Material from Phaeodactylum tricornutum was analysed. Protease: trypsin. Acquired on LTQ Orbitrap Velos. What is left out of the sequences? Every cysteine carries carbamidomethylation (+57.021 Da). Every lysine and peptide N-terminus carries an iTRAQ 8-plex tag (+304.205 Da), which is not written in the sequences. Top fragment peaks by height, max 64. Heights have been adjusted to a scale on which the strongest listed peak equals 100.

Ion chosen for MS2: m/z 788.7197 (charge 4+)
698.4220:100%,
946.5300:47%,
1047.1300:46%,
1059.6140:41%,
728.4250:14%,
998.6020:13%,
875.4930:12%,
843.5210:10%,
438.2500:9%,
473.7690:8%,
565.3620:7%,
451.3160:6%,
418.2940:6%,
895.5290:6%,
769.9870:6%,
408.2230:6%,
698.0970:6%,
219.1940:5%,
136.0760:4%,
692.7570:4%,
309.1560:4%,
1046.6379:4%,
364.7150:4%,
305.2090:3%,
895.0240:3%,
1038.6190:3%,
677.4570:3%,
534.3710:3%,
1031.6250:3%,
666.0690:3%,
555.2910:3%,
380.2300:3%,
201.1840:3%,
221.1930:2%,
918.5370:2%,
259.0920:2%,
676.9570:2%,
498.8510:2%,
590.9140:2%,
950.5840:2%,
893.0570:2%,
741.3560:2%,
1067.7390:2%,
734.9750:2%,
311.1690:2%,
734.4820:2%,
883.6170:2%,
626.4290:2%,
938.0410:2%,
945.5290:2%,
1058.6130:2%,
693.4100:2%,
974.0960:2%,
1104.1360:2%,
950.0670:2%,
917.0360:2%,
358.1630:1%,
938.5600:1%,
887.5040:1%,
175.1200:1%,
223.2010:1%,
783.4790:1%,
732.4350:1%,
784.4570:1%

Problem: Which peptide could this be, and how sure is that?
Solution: LFYFAIPPNVFADTALAIKK [high]

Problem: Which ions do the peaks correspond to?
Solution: {"451.3160": "y1", "883.6170": "y2", "498.8510": "y3^2", "1067.7390": "y4", "534.3710": "y4^2", "590.9140": "y5^2", "626.4290": "y6^2", "676.9570": "y7^2", "769.9870": "y9^2", "843.5210": "y10^2", "893.0570": "y11^2", "950.0670": "y12^2", "998.6020": "y13^2", "666.0690": "y13^3", "1047.1300": "y14^2", "698.4220": "y14^3", "418.2940": "b1", "565.3620": "b2", "728.4250": "b3", "875.4930": "b4", "946.5300": "b5", "1059.6140": "b6", "1038.6190": "y14-NH3^2", "918.5370": "a5", "1031.6250": "a6", "784.4570": "precursor-NH3^4", "309.1560": "int PPN", "311.1690": "int PNV", "408.2230": "int PPNV", "555.2910": "int PPNVF", "136.0760": "imm. Y", "305.2090": "cleaved tag", "677.4570": "y7^2 13C"}